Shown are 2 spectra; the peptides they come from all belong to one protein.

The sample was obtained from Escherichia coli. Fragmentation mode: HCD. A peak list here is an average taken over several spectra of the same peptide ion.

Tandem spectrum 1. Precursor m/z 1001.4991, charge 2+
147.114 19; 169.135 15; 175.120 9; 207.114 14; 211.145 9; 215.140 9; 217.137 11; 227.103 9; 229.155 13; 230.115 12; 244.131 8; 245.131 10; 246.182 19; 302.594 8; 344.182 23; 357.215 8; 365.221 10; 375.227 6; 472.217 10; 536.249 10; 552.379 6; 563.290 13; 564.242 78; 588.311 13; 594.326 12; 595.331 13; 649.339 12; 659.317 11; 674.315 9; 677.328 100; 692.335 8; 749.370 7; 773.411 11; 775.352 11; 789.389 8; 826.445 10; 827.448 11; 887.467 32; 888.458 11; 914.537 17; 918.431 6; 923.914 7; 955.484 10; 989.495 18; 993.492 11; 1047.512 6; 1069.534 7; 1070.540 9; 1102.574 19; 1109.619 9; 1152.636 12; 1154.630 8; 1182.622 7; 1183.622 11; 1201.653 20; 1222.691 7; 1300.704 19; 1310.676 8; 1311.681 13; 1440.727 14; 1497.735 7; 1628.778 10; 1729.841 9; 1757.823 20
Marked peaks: 147.114 -> y1, 246.182 -> y2, 375.227 -> y3, 563.290 -> y5, 692.335 -> y6, 1047.512 -> y9, 472.217 -> b4, 826.445 -> b7, 955.484 -> b8, 1069.534 -> b9, 1182.622 -> b10, 1310.676 -> b11, 229.155 -> y2-NH3, 357.215 -> y3-H2O, 674.315 -> y6-H2O, 1628.778 -> y14-NH3, 1154.630 -> a10, 1070.540 -> b9 M+1, 1183.622 -> b10 M+1, 1311.681 -> b11 M+1
Peptide: AERDQLLENLQEGMEVK
Assignment confidence: 99%

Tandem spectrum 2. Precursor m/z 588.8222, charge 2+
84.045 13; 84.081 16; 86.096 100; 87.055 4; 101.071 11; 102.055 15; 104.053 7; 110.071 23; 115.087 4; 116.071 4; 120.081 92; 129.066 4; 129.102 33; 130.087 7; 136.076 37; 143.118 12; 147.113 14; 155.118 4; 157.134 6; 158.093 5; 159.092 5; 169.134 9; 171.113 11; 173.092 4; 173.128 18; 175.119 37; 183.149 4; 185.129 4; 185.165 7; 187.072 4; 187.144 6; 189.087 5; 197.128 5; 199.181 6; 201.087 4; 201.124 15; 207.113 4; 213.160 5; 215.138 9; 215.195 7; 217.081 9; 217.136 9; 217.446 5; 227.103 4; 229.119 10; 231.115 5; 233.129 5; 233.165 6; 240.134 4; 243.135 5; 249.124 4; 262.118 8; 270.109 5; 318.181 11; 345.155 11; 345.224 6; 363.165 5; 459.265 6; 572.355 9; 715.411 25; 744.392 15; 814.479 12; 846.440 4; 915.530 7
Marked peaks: 175.119 -> y1, 345.224 -> y3, 459.265 -> y4, 572.355 -> y5, 715.411 -> y6, 814.479 -> y7, 915.530 -> y8, 262.118 -> b3, 363.165 -> b4, 158.093 -> y1-NH3, 345.155 -> b4-H2O, 87.055 -> a2, 143.118 -> internal-GI-CO, 171.113 -> internal-GI, 173.128 -> internal-TV-CO, 201.124 -> internal-TV, 215.138 -> internal-VE[Methyl]-CO, 231.115 -> internal-FT-H2O, 243.135 -> internal-VE[Methyl], 249.124 -> internal-FT, 86.096 -> L/I immonium, 120.081 -> F immonium
Peptide: GGFTVE[Methyl]LNGIR
Assignment confidence: 99%

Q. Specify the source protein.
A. Small ribosomal subunit protein bS1 (rpsA, P0AG67).

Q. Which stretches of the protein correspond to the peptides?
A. GGFTVELNGIR (118-128), AERDQLLENLQEGMEVK (180-196).

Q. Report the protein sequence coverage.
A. They cover 28 of 557 residues (5%).